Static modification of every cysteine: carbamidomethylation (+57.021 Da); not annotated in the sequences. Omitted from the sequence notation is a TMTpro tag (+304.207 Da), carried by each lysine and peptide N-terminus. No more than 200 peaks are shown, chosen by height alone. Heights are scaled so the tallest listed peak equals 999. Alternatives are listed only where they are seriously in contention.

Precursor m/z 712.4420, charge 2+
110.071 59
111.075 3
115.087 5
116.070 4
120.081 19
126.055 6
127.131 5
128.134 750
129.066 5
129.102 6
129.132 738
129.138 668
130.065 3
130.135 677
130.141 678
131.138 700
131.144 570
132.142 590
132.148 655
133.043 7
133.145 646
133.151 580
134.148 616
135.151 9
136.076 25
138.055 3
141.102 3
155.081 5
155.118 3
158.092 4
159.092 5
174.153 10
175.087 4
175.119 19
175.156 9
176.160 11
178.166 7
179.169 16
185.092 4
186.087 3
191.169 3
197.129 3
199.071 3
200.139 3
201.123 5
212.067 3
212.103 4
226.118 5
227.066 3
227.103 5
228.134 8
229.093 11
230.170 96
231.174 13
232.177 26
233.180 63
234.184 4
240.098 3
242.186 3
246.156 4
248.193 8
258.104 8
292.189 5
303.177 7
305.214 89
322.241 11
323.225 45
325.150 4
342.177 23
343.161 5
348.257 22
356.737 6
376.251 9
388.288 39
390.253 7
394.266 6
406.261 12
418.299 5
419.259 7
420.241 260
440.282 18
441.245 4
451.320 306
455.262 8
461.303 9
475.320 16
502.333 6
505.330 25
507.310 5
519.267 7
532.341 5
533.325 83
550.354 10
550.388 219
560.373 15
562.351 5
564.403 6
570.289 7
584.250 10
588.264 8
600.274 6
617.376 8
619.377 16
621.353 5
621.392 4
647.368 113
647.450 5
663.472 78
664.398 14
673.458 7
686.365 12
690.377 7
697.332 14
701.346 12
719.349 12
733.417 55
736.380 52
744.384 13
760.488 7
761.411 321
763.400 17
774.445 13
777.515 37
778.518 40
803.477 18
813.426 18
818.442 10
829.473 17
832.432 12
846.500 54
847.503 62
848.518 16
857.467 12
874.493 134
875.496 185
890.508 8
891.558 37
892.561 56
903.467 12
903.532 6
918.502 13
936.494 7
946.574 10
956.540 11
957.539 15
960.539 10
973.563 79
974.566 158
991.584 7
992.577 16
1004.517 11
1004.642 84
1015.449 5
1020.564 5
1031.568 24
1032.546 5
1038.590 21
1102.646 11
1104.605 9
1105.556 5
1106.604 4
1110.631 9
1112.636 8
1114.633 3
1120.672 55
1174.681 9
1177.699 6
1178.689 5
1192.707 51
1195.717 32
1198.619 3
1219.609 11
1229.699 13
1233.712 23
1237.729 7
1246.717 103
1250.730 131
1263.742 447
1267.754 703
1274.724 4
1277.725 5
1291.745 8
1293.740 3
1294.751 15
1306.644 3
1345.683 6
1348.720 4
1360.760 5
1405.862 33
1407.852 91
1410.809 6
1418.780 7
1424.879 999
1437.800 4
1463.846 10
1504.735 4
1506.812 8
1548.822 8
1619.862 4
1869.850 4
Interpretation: DLNNIVK (leaning, 65%); alternatively DINNIVK (doubtful, 35%)
Leucine and isoleucine cannot be told apart here.
Measured neutral mass: 1422.869 Da
Annotation under the best match: 451.32 is y1, 550.39 is y2, 663.47 is y3, 777.52 is y4, 891.56 is y5, 1004.64 is y6, 420.24 is b1, 533.33 is b2, 647.37 is b3, 761.41 is b4, 874.49 is b5, 973.56 is b6, 760.49 is y4-NH3, 744.38 is b4-NH3, 857.47 is b5-NH3, 956.54 is b6-NH3, 505.33 is a2, 619.38 is a3, 733.42 is a4, 846.50 is a5, 342.18 is int. LNN, 441.25 is int. NNIV, 455.26 is int. LNNI, 305.21 is tag ion, 127.13 is reporter, 128.13 is reporter, 129.13 is reporter, 129.14 is reporter, 130.14 is reporter, 130.14 is reporter, 131.14 is reporter, 131.14 is reporter, 132.14 is reporter, 132.15 is reporter, 133.15 is reporter, 133.15 is reporter, 134.15 is reporter, 135.15 is reporter

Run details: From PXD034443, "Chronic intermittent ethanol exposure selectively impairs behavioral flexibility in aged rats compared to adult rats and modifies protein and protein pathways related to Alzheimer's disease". Organism(s): Rattus norvegicus. The sample: material: hippocampus; time: aged (70 weeks old at start); tmt mix: ethanol gavage and water gavage rats; fraction: 17. Proteins were digested with trypsin. Acquired on Q Exactive HF.